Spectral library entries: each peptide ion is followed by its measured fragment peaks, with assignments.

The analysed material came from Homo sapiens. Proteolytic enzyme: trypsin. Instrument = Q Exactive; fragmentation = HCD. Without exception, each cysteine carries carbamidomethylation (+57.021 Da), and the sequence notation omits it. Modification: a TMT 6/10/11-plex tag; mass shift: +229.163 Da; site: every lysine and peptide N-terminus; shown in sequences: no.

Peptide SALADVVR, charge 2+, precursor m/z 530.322
112.087	28	imm R-NH3
116.071	32	?
142.098	38	?
158.092	93	y1-NH3
171.149	30	internal-VV-CO
173.150	66	?
175.119	544	y1
176.160	56	?
178.185	80	?
178.191	139	?
186.153	25	?
188.160	33	?
199.144	28	internal-VV
230.170	486	whole tag
248.181	59	?
257.161	86	y2-NH3
274.188	41	y2
287.192	64	?
289.207	57	a1
300.155	24	internal-LAD
317.203	84	b1
329.239	25	?
356.230	32	y3-NH3
358.210	62	?
360.245	34	a2
372.224	35	y7 2+
372.282	78	?
373.222	44	?
373.256	531	y3
375.235	26	?
376.240	88	?
376.276	548	?
388.240	132	b2
400.276	262	?
401.273	25	?
427.739	30	?
431.246	29	?
433.298	151	?
457.299	73	?
457.335	28	?
459.258	81	?
471.257	24	y4-NH3
473.329	171	a3
487.254	106	?
487.308	48	?
488.283	32	y4
501.325	386	b3
502.322	50	?
512.340	84	?
521.317	69	p-H2O 2+
559.321	46	y5
572.361	130	b4
615.403	26	?
672.404	38	y6
687.389	999	b5
743.442	78	y7
758.463	33	a6
786.458	226	b6
830.474	136	?
884.488	60	?
885.526	39	b7
901.511	397	?
904.522	80	?
905.519	172	?
Confidence in the match: almost certain, 99%

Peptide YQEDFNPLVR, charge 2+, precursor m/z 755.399
110.071	67	?
120.081	104	imm F
136.076	70	imm Y
155.082	41	?
156.077	75	?
171.077	43	?
173.149	41	?
175.119	293	y1
178.188	999	?
178.194	73	?
183.149	42	?
186.153	61	?
211.144	47	?
229.155	82	?
230.170	470	whole tag
230.178	48	?
248.181	65	?
257.161	75	y2-NH3
268.129	44	?
287.192	63	?
349.244	63	?
365.239	61	a1
374.167	65	?
376.277	44	?
382.173	56	?
393.234	156	b1
406.265	43	?
434.260	58	?
458.283	42	?
467.299	100	y4-NH3
473.329	83	?
484.324	73	y4
521.291	58	b2
530.352	48	?
542.268	37	?
549.340	254	?
571.341	54	?
584.860	70	?
585.270	74	?
604.334	51	?
605.332	54	?
613.421	39	?
650.335	50	b3
684.459	68	?
701.927	180	?
714.919	75	?
733.921	40	?
745.438	185	y6
765.363	197	b4
815.549	43	?
860.463	50	y7
872.455	53	?
912.431	104	b5
989.504	57	y8
1026.475	243	b6
1097.673	44	?
1117.567	47	y9
1168.712	40	?
1236.618	40	b8
1280.622	66	?
1337.654	40	?
1351.666	135	?
1354.676	102	?
1355.677	131	?
Confidence in the match: almost certain, 99%

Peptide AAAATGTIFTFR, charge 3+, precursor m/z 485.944
120.081	292	imm F
133.061	60	?
136.076	81	?
140.107	284	?
143.118	41	?
155.081	126	?
157.133	712	?
158.092	150	y1-NH3
169.133	55	?
175.119	291	y1
178.188	425	?
187.144	87	?
197.165	53	?
203.143	48	?
221.129	176	internal-FT-CO
225.160	49	?
226.155	130	?
230.114	711	internal-ATG
230.170	147	whole tag
242.114	66	?
249.123	86	internal-FT
254.151	45	?
273.212	52	a1
281.186	161	?
299.182	118	?
299.197	105	?
301.208	199	b1
305.161	167	y2-NH3
309.217	133	?
313.151	44	?
313.696	78	?
314.154	75	?
322.188	102	y2
327.228	128	?
327.692	79	?
332.164	44	?
343.254	49	?
344.250	74	a2
364.220	52	?
372.245	496	b2
376.276	92	?
406.210	77	y3-NH3
415.288	117	a3
423.236	356	y3
443.282	985	b3
514.320	776	b4
526.277	50	?
552.292	94	y4-H2O
553.278	111	y4-NH3
570.304	999	y4
571.342	97	?
615.368	181	b5
654.380	73	b6-H2O
672.390	251	b6
683.388	169	y5
695.343	50	?
729.411	59	?
745.443	56	a7
755.427	177	b7-H2O
773.439	140	b7
784.436	76	y6
823.448	96	y7-H2O
841.457	93	y7
924.495	81	y8-H2O
Confidence in the match: almost certain, 99%

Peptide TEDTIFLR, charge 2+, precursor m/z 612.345
112.087	65	imm R-NH3
116.071	79	?
120.081	205	imm F
136.076	76	?
156.113	83	?
158.093	199	y1-NH3
173.150	49	?
175.119	999	y1
176.160	103	?
178.185	140	?
178.192	113	?
188.160	53	?
230.171	488	whole tag
233.165	48	?
271.177	209	y2-NH3
288.203	77	y2
331.219	127	b1
342.214	50	?
359.214	125	?
418.246	76	y3-NH3
460.263	84	b2
478.272	95	?
494.283	48	?
503.297	73	?
522.278	54	?
548.843	387	?
575.289	399	b3
580.841	124	?
589.842	150	?
590.835	95	?
603.841	142	?
606.382	49	?
609.310	246	?
616.379	60	?
649.404	372	y5
650.407	562	?
676.337	191	b4
703.411	127	?
719.429	53	?
722.394	132	?
762.430	48	?
764.431	60	y6
765.435	118	?
779.416	247	?
789.422	105	b5
790.425	129	?
838.453	96	?
848.439	125	?
866.451	323	?
909.493	135	?
919.474	105	?
937.488	387	?
977.507	84	?
995.522	97	?
1003.522	170	?
1006.534	73	?
1020.549	155	?
1021.547	178	?
1023.556	102	?
1049.534	92	?
1052.547	49	?
1066.556	495	?
1068.573	55	?
1069.567	258	?
Confidence in the match: almost certain, 99%

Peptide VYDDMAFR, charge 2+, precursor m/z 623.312
104.053	63	imm M
110.071	46	?
112.087	64	imm R-NH3
116.071	87	?
120.081	362	imm F
133.043	53	?
136.076	149	imm Y
148.076	67	?
158.092	212	y1-NH3
173.150	82	?
175.119	665	y1
176.160	68	?
178.188	999	?
186.153	62	?
190.098	78	?
191.118	54	?
227.103	51	?
230.170	879	whole tag
233.165	87	?
248.180	71	?
255.146	124	?
261.160	267	?
272.172	163	?
289.155	269	?
299.680	185	?
301.244	246	a1
305.161	262	y2-NH3
318.111	66	internal-DMA
322.187	85	y2
329.239	228	b1
343.255	57	?
345.197	73	?
376.198	62	y3-NH3
376.277	106	?
394.125	115	internal-YDD
407.725	56	?
433.139	45	internal-DDMA
439.232	98	?
453.731	81	?
506.259	44	y4-H2O
507.239	50	y4-NH3
524.266	664	y4
569.844	68	?
581.327	69	?
599.354	44	?
607.330	279	b3
614.307	55	p-H2O 2+
639.293	419	y5
644.337	171	?
650.373	45	?
722.358	921	b4
759.365	97	?
853.399	403	b5
858.433	94	?
896.440	67	a6
917.385	206	y7
924.436	193	b6
957.506	79	?
1016.449	82	?
1070.462	154	?
1073.471	127	?
1087.492	253	?
1090.501	248	?
1091.497	272	?
Confidence in the match: almost certain, 99%